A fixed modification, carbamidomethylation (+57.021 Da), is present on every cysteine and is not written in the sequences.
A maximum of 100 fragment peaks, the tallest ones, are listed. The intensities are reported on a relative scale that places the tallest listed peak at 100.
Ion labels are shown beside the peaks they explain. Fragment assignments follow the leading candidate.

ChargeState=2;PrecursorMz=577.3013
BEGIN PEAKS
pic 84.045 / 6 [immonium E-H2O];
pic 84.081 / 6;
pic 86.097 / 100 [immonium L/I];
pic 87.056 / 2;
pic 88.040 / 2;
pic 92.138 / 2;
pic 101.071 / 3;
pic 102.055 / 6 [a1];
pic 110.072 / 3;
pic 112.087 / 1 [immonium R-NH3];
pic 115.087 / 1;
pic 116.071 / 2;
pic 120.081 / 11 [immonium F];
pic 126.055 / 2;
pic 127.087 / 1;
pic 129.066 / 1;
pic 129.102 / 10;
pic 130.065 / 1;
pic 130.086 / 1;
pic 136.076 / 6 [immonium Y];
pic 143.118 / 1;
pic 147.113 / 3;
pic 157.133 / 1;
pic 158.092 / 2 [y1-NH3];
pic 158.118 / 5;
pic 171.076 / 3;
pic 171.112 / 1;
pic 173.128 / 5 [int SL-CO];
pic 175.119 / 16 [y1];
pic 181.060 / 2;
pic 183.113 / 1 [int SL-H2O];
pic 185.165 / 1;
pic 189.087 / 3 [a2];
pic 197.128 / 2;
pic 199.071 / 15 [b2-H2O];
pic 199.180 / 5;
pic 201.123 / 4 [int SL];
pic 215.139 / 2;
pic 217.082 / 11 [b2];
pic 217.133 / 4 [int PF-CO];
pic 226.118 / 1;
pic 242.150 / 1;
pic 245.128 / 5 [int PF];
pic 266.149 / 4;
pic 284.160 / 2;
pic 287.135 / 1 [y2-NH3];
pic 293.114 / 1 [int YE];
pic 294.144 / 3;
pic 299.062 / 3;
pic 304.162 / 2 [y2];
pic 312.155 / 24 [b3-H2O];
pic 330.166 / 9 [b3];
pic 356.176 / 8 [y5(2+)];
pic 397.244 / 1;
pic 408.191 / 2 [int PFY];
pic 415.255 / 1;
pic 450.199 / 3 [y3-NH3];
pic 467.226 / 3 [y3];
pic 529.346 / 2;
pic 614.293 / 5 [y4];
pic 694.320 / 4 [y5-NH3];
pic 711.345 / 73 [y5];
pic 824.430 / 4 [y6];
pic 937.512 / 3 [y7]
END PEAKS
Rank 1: ESLIPFYER (confident)
Modified residues: none | Chemical formula: C54H80N12O16 | Calculated monoisotopic mass: 1152.5815 Da | Precursor error: +5.6 ppm | Matched intensity: 80% | Bonds covered: 7 of 8 | Precursor neutral mass: 1152.588 Da | Stretches of unproven order: E1-S2

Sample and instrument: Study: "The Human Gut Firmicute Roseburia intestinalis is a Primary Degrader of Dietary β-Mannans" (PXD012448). Species: Roseburia intestinalis L1-82. Conditions of this sample: strain: L1-82; genome: PRJNA30005; medium: YCFA with 0.5% acetylated galactoglucomannan; time: mid-exponential phase. Enzymatic digestion was performed using trypsin. Precursors were fragmented using HCD; instrument: Q Exactive.